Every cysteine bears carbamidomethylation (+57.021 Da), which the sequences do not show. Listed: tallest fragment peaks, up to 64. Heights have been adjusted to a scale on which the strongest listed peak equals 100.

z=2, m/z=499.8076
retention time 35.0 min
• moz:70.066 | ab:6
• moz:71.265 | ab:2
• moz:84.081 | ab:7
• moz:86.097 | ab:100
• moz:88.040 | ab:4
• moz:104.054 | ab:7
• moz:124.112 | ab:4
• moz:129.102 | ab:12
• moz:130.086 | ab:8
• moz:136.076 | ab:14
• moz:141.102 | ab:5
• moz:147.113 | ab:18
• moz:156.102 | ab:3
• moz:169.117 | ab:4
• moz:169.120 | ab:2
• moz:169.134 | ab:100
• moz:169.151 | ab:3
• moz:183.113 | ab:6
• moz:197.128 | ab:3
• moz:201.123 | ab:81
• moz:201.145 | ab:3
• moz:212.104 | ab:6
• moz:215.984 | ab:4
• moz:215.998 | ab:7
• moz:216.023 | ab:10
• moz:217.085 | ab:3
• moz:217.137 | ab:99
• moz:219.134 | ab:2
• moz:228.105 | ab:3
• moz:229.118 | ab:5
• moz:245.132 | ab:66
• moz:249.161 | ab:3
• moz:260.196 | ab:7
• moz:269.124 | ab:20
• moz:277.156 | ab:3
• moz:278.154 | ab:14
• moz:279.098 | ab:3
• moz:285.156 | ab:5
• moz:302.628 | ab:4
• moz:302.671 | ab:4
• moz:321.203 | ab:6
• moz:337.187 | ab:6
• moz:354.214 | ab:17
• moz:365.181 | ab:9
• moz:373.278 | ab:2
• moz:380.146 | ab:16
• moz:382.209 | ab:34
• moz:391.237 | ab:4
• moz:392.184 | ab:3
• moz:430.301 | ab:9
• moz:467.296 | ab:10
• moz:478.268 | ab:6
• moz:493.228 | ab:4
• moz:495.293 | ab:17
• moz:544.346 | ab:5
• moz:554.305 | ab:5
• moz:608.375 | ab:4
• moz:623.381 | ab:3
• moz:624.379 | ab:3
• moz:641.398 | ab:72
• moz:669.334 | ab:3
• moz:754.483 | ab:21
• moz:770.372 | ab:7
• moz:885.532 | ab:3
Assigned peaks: 70.066 imm. P | 84.081 imm. K-NH3 | 86.097 imm. L/I | 104.054 imm. M | 129.102 y1-H2O | 130.086 y1-NH3 | 147.113 y1 | 212.104 internal PN | 217.137 a2 | 245.132 b2 | 260.196 y2 | 269.124 internal PNG | 285.156 internal NGL | 321.203 y6++ | 373.278 y3 | 382.209 internal IPNG | 430.301 y4 | 495.293 internal PNGLI | 544.346 y5 | 641.398 y6 | 754.483 y7
Top candidate: LMIPNGLIK, high
Formula: C46H83N11O11S; Mass error: +1.2 ppm; Explained intensity: 57%; Backbone bonds with an ion: 7 of 8; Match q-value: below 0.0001; From protein: Hypoxanthine phosphoribosyltransferase (EmuJ_000758800, A0A068YCV1); Location: 81-89; Order not fixed by the main ion series: L1-M2

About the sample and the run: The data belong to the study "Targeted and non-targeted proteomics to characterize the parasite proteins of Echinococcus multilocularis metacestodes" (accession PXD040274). The biological material was derived from Echinococcus multilocularis. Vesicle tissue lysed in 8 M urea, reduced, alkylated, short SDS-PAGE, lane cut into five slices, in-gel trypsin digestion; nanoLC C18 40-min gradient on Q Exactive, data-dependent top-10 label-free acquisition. Recorded for this sample: material: metacestode vesicle tissue; method: nanoLC C18, Q Exactive, data-dependent label-free. Proteins were cut into peptides with trypsin. Acquired with HCD fragmentation.